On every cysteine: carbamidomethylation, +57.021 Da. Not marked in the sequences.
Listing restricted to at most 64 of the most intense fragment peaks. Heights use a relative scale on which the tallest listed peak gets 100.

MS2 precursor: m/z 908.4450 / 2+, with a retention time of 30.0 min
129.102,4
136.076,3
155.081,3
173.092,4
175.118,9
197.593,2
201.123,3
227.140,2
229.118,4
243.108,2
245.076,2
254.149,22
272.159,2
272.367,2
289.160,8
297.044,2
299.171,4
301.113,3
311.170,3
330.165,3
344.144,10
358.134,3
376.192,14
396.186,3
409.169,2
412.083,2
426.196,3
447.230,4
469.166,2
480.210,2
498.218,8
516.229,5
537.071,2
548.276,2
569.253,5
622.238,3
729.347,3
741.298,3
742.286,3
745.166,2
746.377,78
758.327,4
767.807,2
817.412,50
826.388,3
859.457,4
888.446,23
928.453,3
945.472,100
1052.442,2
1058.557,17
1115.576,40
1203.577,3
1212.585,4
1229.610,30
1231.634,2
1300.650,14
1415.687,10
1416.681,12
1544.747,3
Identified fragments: 175.118 y1, 289.160 y3, 376.192 y4, 447.230 y5, 548.276 y6, 746.377 y8, 817.412 y9, 888.446 y10, 945.472 y11, 1058.557 y12, 1115.576 y13, 1229.610 y14, 1300.650 y15, 1415.687 y16, 173.092 b2, 272.159 b3, 516.229 b5, 758.327 b8, 729.347 y8-17, 1212.585 y14-17, 155.081 b2-18, 254.149 b3-18, 498.218 b5-18, 569.253 b6-18, 741.298 b8-17, 201.123 internal TV, 229.118 internal VE, 243.108 internal ANG, 245.076 internal ED, 299.171 internal GLGA, 301.113 internal DAN, 330.165 internal TVE, 344.144 internal VED, 358.134 internal DANG, 1416.681 y16 iso1
Top hit: ATVEDANGLGAAPTTASGGR (confident, 99%)
Intensity explained: 89%; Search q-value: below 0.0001; Protein match: Mucin-associated surface protein (MASP1, B7G1A2); Position in protein: 542-561

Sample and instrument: Derived from Phaeodactylum tricornutum. Digestion: trypsin. Analysis was carried out on Q Exactive Plus.